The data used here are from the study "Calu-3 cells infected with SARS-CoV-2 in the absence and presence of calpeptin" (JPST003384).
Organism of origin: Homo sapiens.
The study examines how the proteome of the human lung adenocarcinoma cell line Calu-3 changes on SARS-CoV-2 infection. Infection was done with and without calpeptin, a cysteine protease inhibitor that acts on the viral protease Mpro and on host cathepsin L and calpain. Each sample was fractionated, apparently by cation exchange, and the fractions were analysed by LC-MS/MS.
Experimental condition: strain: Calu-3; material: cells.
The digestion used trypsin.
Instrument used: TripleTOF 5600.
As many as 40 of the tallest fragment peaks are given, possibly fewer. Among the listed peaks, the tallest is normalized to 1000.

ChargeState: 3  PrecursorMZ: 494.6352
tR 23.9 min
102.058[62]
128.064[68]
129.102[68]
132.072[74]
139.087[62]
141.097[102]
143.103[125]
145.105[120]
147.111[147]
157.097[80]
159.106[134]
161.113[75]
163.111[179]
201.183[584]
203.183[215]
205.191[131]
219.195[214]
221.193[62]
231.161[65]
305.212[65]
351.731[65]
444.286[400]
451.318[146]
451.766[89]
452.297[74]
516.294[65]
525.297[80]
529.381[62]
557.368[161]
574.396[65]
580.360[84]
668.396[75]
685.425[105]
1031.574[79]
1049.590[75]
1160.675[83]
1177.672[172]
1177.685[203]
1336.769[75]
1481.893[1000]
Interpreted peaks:
mz,ion
1481.893,parent
557.368,b2-NH3
451.318,y1
685.425,b3-NH3
451.766,b5++
580.360,y2
1031.574,b6
351.731,b3++
231.161,b1++
305.212,cleaved tag
516.294,b6++
574.396,b2
Proposed peptides:
1) [iTRAQ8plex]-RLQAEEK[iTRAQ8plex] (probable)
Calculated mass: 1480.8823 Da
Error: +1.0 ppm
Taxon: Homo sapiens
Observed mass: 1480.884 Da
Order taken from the database: A4-E5